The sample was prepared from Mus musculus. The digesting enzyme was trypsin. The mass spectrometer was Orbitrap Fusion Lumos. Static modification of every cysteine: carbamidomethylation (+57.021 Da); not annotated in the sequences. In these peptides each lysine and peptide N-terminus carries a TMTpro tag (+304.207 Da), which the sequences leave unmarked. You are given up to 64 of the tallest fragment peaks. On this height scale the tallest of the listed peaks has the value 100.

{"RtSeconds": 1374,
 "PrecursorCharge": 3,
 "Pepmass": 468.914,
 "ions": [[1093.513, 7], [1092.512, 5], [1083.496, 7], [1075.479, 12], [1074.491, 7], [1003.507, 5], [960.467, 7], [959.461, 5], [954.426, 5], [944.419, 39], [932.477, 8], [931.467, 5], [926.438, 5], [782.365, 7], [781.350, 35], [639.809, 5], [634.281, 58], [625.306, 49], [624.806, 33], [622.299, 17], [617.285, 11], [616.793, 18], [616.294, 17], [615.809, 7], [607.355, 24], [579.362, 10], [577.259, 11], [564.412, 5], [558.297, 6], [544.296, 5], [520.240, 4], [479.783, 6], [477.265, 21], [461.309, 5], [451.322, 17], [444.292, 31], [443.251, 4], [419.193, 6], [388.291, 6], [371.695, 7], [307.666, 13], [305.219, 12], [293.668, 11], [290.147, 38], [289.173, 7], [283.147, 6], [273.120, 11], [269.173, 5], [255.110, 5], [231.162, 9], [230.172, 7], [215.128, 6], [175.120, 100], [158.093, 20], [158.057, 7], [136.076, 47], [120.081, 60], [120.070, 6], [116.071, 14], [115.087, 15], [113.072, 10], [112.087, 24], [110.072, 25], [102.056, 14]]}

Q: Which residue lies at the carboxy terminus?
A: Arginine [R].

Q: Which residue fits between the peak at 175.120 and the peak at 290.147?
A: The step is 115.027; aspartate (D) has residue mass 115.027 and matches it.

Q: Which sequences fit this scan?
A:
#1 RYFGGTEDR - almost certain, 99%

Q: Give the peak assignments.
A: 102.056 = Imm-E | 112.087 = Imm-R-NH3 | 120.081 = Imm-F | 136.076 = Imm-Y | 158.093 = y1-NH3 | 175.120 = y1 | 231.162 = b1++ | 273.120 = y2-NH3 | 290.147 = y2 | 419.193 = y3 | 443.251 = b5++ | 520.240 = y4 | 558.297 = b7++ | 577.259 = y5 | 607.355 = b2-NH3 | 615.809 = b8++ | 634.281 = y6 | 781.350 = y7 | 944.419 = y8

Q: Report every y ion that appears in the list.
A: y1, y2, y3, y4, y5, y6, y7 and y8.